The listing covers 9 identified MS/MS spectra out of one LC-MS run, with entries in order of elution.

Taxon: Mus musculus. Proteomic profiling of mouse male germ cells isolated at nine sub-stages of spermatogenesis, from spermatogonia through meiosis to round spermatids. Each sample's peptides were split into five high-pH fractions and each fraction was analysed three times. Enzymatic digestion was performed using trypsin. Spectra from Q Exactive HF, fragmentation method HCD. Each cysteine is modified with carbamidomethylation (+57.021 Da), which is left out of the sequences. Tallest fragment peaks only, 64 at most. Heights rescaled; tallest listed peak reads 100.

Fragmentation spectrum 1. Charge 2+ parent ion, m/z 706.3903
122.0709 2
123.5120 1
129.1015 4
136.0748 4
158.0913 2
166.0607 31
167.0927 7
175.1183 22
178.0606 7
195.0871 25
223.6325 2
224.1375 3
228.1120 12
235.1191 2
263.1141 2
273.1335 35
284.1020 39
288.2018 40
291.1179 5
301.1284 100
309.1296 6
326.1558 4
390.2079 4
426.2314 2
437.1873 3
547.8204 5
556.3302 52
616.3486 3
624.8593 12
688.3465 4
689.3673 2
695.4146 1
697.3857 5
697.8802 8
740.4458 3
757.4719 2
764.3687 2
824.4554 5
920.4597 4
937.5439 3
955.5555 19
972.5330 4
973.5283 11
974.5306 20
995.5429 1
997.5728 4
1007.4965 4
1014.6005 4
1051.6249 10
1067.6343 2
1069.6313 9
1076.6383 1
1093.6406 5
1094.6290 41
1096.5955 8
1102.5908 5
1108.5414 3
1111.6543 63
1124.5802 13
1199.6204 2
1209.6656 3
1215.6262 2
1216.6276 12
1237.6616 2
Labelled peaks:
- 175.12: y1
- 288.20: y2
- 757.47: y6
- 1014.60: y9
- 1111.65: y10
- 556.33: y10^2
- 624.86: y11^2
- 301.13: b2
- 995.54: b9
- 1124.58: b10
- 1237.66: b11
- 158.09: y1-NH3
- 997.57: y9-NH3
- 1093.64: y10-H2O
- 1094.63: y10-NH3
- 547.82: y10-NH3^2
- 616.35: y11-NH3^2
- 437.19: b4-H2O
- 273.13: a2
- 1209.67: a11
- 697.39: p-H2O^2
- 697.88: p-NH3^2
- 235.12: int. HP
- 426.23: int. PGTVA
- 136.07: Imm-Y
Leading candidate: YHPGTVALREIR
ID confidence: 0.99
PTMs: none
Error: -5.1 ppm
Matched intensity: 60%
Bond coverage: 7 of 11
Source protein: Histone H3 (H3f4, A0A8I4SYN6)
Probably co-isolated: SAM[+15.9949]TSGVQSVMGSR (2+), giving y7 764.37, y9 920.46, y10 1007.50, y11 1108.54

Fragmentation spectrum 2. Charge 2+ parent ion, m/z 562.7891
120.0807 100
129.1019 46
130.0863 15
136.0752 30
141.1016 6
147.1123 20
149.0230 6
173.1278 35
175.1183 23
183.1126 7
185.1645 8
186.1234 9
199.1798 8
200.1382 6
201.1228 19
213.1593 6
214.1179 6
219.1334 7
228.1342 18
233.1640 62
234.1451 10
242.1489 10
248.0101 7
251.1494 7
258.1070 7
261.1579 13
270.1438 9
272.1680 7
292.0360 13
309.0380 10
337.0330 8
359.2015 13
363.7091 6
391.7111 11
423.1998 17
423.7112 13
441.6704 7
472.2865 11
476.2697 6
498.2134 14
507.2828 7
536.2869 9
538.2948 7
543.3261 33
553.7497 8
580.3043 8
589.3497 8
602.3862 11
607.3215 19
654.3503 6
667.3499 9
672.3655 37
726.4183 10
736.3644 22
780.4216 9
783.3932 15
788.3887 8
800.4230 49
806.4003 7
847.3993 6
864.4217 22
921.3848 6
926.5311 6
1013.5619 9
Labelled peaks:
- 175.12: y1
- 423.20: y3
- 536.29: y4
- 607.32: y5
- 736.36: y6
- 864.42: y7
- 261.16: b2
- 359.20: y3-CH4SO
- 472.29: y4-CH4SO
- 543.33: y5-CH4SO
- 672.37: y6-CH4SO
- 800.42: y7-CH4SO
- 847.40: y7-NH3
- 423.71: y7-H2O^2
- 233.16: a2
- 120.08: Imm-F
Leading candidate: FLQEALTM[+15.9949]R
ID confidence: 0.99
PTMs: oxidation on M8
Error: -5.3 ppm
Matched intensity: 46%
Bond coverage: 6 of 8
Source protein: Focal adhesion kinase 1 (Ptk2, P34152)

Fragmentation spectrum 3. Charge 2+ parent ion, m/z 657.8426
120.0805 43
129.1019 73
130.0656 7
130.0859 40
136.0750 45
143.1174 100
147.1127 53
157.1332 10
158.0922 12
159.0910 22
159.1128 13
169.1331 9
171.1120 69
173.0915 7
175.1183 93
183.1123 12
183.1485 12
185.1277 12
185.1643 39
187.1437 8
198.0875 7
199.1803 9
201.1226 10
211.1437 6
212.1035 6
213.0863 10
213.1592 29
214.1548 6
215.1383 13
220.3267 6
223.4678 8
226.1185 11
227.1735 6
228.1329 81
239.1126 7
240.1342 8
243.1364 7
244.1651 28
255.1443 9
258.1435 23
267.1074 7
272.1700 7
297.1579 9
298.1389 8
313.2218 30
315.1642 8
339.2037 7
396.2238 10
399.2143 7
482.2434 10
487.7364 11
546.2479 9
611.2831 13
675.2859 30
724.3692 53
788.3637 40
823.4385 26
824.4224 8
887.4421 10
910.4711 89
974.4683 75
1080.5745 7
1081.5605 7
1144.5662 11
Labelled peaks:
- 175.12: y1
- 399.21: y3
- 546.25: y4
- 675.29: y5
- 788.36: y6
- 887.44: y7
- 974.47: y8
- 487.74: y8^2
- 1144.57: y10
- 171.11: b2
- 228.13: b3
- 158.09: y1-NH3
- 482.24: y4-CH4SO
- 611.28: y5-CH4SO
- 724.37: y6-CH4SO
- 823.44: y7-CH4SO
- 910.47: y8-CH4SO
- 1080.57: y10-CH4SO
- 143.12: a2
- 240.13: int. GIS-H2O
- 258.14: int. GIS
Leading candidate: GLGISVLEM[+15.9949]SHR
ID confidence: 0.99
PTMs: oxidation on M9
Error: -4.2 ppm
Matched intensity: 53%
Bond coverage: 9 of 11
Source protein: Phosphoserine aminotransferase (Psat1, Q99K85)

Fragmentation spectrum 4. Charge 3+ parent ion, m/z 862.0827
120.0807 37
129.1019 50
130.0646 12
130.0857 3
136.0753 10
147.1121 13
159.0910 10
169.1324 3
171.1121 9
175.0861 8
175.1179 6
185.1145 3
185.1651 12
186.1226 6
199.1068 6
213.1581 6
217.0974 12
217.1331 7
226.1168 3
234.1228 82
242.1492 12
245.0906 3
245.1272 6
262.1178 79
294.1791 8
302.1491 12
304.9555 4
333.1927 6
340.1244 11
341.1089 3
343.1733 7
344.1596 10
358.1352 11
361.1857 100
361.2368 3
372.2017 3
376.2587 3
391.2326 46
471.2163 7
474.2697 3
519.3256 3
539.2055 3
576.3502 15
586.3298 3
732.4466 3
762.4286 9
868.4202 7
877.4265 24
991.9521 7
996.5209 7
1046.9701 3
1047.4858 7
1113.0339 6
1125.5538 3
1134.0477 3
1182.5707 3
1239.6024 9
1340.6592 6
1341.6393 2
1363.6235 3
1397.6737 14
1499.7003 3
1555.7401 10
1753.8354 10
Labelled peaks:
- 147.11: y1
- 294.18: y2
- 391.23: y3
- 519.33: y4
- 576.35: y5
- 762.43: y6
- 996.52: y8
- 1125.55: y9
- 1182.57: y10
- 1239.60: y11
- 1340.66: y12
- 1397.67: y13
- 1555.74: y15
- 1753.84: y17
- 877.43: y17^2
- 991.95: y20^2
- 262.12: b2
- 361.19: b3
- 474.27: b4
- 129.10: y1-H2O
- 130.09: y1-NH3
- 868.42: y17-H2O^2
- 1046.97: y21-H2O^2
- 1047.49: y21-NH3^2
- 245.09: b2-NH3
- 343.17: b3-H2O
- 344.16: b3-NH3
- 234.12: a2
- 333.19: a3
- 171.11: int. PT-CO
- 185.17: int. VI-CO
- 186.12: int. GK
- 199.11: int. PT
- 213.16: int. VI
- 217.13: int. PF-CO
- 242.15: int. IQ
- 245.13: int. PF
- 358.14: int. QGGD
- 372.20: int. WGK
- 120.08: Imm-F
- 159.09: Imm-W
Leading candidate: NFVIQGGDPTGTGTGGESFWGKPFK
ID confidence: 0.99
PTMs: none
Error: -5.1 ppm
Matched intensity: 84%
Bond coverage: 18 of 24
Source protein: RING-type E3 ubiquitin-protein ligase PPIL2 (Ppil2, Q9D787)

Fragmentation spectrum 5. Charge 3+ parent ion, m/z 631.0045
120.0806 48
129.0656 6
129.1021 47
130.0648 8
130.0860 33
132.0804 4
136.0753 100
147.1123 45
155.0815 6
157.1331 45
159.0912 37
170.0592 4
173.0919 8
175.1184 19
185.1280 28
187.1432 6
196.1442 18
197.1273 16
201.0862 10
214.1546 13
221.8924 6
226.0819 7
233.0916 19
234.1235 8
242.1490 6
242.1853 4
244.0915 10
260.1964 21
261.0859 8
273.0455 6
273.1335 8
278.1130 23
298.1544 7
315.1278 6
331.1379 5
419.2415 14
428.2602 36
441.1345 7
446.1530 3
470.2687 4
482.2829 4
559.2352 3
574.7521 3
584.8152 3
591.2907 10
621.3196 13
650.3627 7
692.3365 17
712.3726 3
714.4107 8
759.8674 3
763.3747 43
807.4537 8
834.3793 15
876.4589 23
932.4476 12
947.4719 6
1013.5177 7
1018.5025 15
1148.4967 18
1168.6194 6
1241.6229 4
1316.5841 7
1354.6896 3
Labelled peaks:
- 147.11: y1
- 260.20: y2
- 187.14: y3^2
- 650.36: y11^2
- 714.41: y12^2
- 807.45: y13^2
- 278.11: b2
- 759.87: b12^2
- 129.10: y1-H2O
- 130.09: y1-NH3
- 242.19: y2-H2O
- 261.09: b2-NH3
- 1316.58: b10-H2O
- 136.08: Imm-Y
- 159.09: Imm-W
Leading candidate: YNWKENLDRDIALLK
ID confidence: 0.90
PTMs: none
Error: -4.4 ppm
Matched intensity: 37%
Bond coverage: 6 of 14
Source protein: Prothrombin (F2, P00735)

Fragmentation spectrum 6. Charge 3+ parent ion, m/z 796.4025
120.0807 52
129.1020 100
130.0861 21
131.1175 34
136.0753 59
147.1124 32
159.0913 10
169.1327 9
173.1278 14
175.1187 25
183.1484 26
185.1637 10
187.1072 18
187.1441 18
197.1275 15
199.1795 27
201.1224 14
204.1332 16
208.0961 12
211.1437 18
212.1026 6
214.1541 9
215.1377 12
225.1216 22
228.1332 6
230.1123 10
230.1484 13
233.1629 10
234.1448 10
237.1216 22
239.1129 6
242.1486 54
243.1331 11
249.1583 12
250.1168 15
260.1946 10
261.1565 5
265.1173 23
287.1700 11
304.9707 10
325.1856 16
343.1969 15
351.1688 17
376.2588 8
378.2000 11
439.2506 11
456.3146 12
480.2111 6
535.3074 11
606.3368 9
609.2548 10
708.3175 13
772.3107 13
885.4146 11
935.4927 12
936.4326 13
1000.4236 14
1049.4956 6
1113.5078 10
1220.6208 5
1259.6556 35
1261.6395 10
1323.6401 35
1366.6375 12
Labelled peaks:
- 147.11: y1
- 204.13: y2
- 351.17: y3
- 480.21: y4
- 609.25: y5
- 772.31: y6
- 1000.42: y8
- 1113.51: y9
- 1323.64: y11
- 242.15: b2
- 343.20: b3
- 129.10: y1-H2O
- 130.09: y1-NH3
- 187.11: y2-NH3
- 287.17: y3-CH4SO
- 708.32: y6-CH4SO
- 936.43: y8-CH4SO
- 1259.66: y11-CH4SO
- 225.12: b2-NH3
- 325.19: b3-H2O
- 214.15: a2
- 378.20: int. TYL
- 439.25: int. PIID
- 136.08: Imm-Y
Leading candidate: IQTYLESTKPIIDLYEEM[+15.9949]GK
ID confidence: 0.99
PTMs: oxidation on M18
Error: -5.1 ppm
Matched intensity: 50%
Bond coverage: 11 of 19
Source protein: UMP-CMP kinase (Cmpk1, Q9DBP5)

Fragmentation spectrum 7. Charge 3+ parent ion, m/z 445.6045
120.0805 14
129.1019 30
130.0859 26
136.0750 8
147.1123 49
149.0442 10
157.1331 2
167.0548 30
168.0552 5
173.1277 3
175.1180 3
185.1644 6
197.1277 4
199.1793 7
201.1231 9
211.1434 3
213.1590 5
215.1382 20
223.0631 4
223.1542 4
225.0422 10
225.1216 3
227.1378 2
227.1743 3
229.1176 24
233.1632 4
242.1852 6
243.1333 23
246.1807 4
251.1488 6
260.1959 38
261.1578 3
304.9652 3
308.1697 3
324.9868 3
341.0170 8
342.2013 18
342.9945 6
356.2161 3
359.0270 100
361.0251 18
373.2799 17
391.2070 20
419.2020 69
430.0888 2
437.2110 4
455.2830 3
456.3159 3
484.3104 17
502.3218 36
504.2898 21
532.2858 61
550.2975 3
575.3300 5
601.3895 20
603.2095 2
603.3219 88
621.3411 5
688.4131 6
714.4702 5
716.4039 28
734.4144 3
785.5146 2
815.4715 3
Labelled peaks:
- 147.11: y1
- 260.20: y2
- 373.28: y3
- 502.32: y4
- 601.39: y5
- 714.47: y6
- 785.51: y7
- 437.21: b4
- 550.30: b5
- 621.34: b6
- 734.41: b7
- 129.10: y1-H2O
- 130.09: y1-NH3
- 242.19: y2-H2O
- 484.31: y4-H2O
- 419.20: b4-H2O
- 532.29: b5-H2O
- 603.32: b6-H2O
- 716.40: b7-H2O
- 815.47: b8-H2O
- 185.16: int. LV-CO
- 199.18: int. LL-CO
- 201.12: int. VE-CO
- 213.16: int. LV
- 215.14: int. EL-CO
- 223.15: int. IH-CO
- 225.12: int. EL-H2O
- 227.17: int. LL
- 229.12: int. VE
- 243.13: int. EL
- 251.15: int. IH
- 308.17: int. GIH
- 342.20: int. LVE
- 356.22: int. ELL
- 455.28: int. LVEL
Leading candidate: EGIHLALVELLK
ID confidence: 0.98
PTMs: none
Error: -3.9 ppm
Matched intensity: 68%
Bond coverage: 8 of 11
Source protein: Integrator complex subunit 4 (Ints4, Q8CIM8)

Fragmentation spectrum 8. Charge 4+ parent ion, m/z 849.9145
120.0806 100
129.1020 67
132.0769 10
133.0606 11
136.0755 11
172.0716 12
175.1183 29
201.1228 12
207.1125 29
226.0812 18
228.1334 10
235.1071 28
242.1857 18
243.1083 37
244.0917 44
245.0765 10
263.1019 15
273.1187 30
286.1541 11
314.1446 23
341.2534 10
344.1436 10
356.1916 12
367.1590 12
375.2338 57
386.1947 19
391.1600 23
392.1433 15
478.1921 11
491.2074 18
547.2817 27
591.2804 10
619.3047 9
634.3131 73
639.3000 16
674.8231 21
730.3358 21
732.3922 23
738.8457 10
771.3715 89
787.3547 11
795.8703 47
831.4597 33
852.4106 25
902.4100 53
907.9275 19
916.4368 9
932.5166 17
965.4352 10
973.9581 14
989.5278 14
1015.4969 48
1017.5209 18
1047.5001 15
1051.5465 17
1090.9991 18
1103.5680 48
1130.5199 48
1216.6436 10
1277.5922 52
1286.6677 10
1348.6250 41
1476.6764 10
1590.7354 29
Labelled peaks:
- 175.12: y1
- 375.23: y3
- 547.28: y5
- 634.31: y6
- 771.37: y7
- 386.19: y7^2
- 902.41: y8
- 1015.50: y9
- 1130.52: y10
- 1277.59: y11
- 639.30: y11^2
- 1348.63: y12
- 674.82: y12^2
- 1476.68: y13
- 738.85: y13^2
- 1590.74: y14
- 795.87: y14^2
- 852.41: y15^2
- 916.44: y16^2
- 973.96: y17^2
- 1091.00: y19^2
- 242.19: b2
- 341.25: b3
- 732.39: b6
- 831.46: b7
- 932.52: b8
- 989.53: b9
- 1103.57: b10
- 1216.64: b11
- 730.34: y13-NH3^2
- 787.35: y14-NH3^2
- 907.93: y16-NH3^2
- 965.44: y17-NH3^2
- 1286.67: b12-NH3
- 172.07: int. GN
- 201.12: int. VT
- 207.11: int. SF-CO
- 228.13: int. NL
- 235.11: int. SF
- 243.11: int. NQ
- 244.09: int. DQ
- 245.08: int. DE
- 263.10: int. FD
- 273.12: int. TGN
- 314.14: int. NQA
- 344.14: int. VDE
- 356.19: int. QIN
- 391.16: int. FDQ
- 392.14: int. DEF
- 478.19: int. SFDQ
- 120.08: Imm-F
Leading candidate: IKVDEFVTGNLSFDQINQAFDLMHSGDSIR
ID confidence: 0.98
PTMs: none
Error: -4.9 ppm
Matched intensity: 86%
Bond coverage: 23 of 29
Source protein: Alcohol dehydrogenase class-3 (Adh5, P28474)

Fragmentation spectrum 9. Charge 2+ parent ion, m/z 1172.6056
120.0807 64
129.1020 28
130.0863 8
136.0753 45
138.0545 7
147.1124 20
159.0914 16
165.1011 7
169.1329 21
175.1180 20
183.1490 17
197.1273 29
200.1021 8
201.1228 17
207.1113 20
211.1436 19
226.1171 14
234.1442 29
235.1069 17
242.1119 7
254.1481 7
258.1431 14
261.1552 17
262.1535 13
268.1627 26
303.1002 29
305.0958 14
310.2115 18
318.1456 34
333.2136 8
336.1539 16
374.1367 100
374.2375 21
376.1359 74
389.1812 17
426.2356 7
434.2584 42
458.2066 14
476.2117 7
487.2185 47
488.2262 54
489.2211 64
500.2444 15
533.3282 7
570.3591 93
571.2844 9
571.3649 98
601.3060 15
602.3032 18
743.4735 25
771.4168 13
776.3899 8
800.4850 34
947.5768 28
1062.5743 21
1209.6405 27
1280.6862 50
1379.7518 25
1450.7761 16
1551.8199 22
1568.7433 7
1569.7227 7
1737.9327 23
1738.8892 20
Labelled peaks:
- 147.11: y1
- 234.14: y2
- 333.21: y3
- 434.26: y4
- 533.33: y5
- 743.47: y7
- 800.49: y8
- 1062.57: y10
- 1209.64: y11
- 1280.69: y12
- 1379.75: y13
- 1450.78: y14
- 1551.82: y15
- 235.11: b2
- 336.15: b3
- 129.10: y1-H2O
- 130.09: y1-NH3
- 318.15: b3-H2O
- 389.18: b4-H2O
- 476.21: b5-H2O
- 207.11: a2
- 258.14: int. SLG
- 268.16: int. GPL
- 310.21: int. PLV
- 120.08: Imm-F
- 136.08: Imm-Y
Leading candidate: AYTASLGETAVAFDFGPLVTVSK
ID confidence: 0.99
PTMs: none
Error: -1.4 ppm
Matched intensity: 39%
Bond coverage: 15 of 22